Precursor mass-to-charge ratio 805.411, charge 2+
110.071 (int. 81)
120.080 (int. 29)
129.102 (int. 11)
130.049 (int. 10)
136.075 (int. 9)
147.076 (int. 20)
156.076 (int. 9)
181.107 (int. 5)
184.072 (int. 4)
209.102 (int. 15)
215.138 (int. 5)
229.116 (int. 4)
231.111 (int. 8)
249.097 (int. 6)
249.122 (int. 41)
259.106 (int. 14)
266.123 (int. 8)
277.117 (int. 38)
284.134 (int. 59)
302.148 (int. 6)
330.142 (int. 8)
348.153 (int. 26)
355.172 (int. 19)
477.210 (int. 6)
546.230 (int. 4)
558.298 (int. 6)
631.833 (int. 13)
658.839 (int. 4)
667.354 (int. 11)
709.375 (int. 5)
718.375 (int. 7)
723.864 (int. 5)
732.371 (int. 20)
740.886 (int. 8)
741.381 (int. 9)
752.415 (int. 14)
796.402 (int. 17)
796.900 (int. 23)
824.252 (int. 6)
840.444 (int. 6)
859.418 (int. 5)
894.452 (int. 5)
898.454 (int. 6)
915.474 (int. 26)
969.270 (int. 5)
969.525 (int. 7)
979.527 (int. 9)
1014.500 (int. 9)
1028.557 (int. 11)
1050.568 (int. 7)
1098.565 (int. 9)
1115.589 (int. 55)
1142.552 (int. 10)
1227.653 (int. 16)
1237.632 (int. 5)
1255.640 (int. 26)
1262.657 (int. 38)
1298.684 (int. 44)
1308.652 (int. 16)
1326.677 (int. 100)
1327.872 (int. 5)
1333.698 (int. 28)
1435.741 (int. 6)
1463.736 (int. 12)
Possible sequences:
  EFAFSLYRQLAHQ - 99%
Calculated mass: 1608.8049 Da
Taxon: Homo sapiens
Stretches of unproven order: none
Labelled peaks:
110.071 (int. 81) [imm H]
120.080 (int. 29) [imm F]
129.102 (int. 11) [unassigned]
130.049 (int. 10) [y1-NH3]
136.075 (int. 9) [imm Y]
147.076 (int. 20) [y1]
156.076 (int. 9) [unassigned]
181.107 (int. 5) [internal-AH-CO]
184.072 (int. 4) [unassigned]
209.102 (int. 15) [internal-AH]
215.138 (int. 5) [unassigned]
229.116 (int. 4) [unassigned]
231.111 (int. 8) [unassigned]
249.097 (int. 6) [unassigned]
249.122 (int. 41) [a2]
259.106 (int. 14) [b2-H2O]
266.123 (int. 8) [y2-H2O]
277.117 (int. 38) [b2]
284.134 (int. 59) [y2]
302.148 (int. 6) [unassigned]
330.142 (int. 8) [b3-H2O]
348.153 (int. 26) [b3]
355.172 (int. 19) [y3]
477.210 (int. 6) [b4-H2O]
546.230 (int. 4) [unassigned]
558.298 (int. 6) [y9²⁺]
631.833 (int. 13) [y10²⁺]
658.839 (int. 4) [y11-NH3²⁺]
667.354 (int. 11) [y11²⁺]
709.375 (int. 5) [unassigned]
718.375 (int. 7) [unassigned]
723.864 (int. 5) [b12-NH3²⁺]
732.371 (int. 20) [b12²⁺]
740.886 (int. 8) [y12²⁺]
741.381 (int. 9) [y12²⁺ 13C]
752.415 (int. 14) [y6]
796.402 (int. 17) [parent-H2O²⁺]
796.900 (int. 23) [parent-H2O²⁺ 13C]
824.252 (int. 6) [unassigned]
840.444 (int. 6) [unassigned]
859.418 (int. 5) [unassigned]
894.452 (int. 5) [unassigned]
898.454 (int. 6) [y7-NH3]
915.474 (int. 26) [y7]
969.270 (int. 5) [unassigned]
969.525 (int. 7) [unassigned]
979.527 (int. 9) [unassigned]
1014.500 (int. 9) [b8]
1028.557 (int. 11) [y8]
1050.568 (int. 7) [unassigned]
1098.565 (int. 9) [y9-NH3]
1115.589 (int. 55) [y9]
1142.552 (int. 10) [b9]
1227.653 (int. 16) [a10]
1237.632 (int. 5) [b10-H2O]
1255.640 (int. 26) [b10]
1262.657 (int. 38) [y10]
1298.684 (int. 44) [a11]
1308.652 (int. 16) [unassigned]
1326.677 (int. 100) [b11]
1327.872 (int. 5) [unassigned]
1333.698 (int. 28) [y11]
1435.741 (int. 6) [a12]
1463.736 (int. 12) [b12]

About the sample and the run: The sample under study is from Homo sapiens. The sample: material: tumor tissue; clinical group: clear cell renal cell carcinoma; extract: HLA class II peptides (Tü39 and L243 immunoprecipitation). Prep note: protease digestion skipped. Data were collected with HCD fragmentation on LTQ Orbitrap.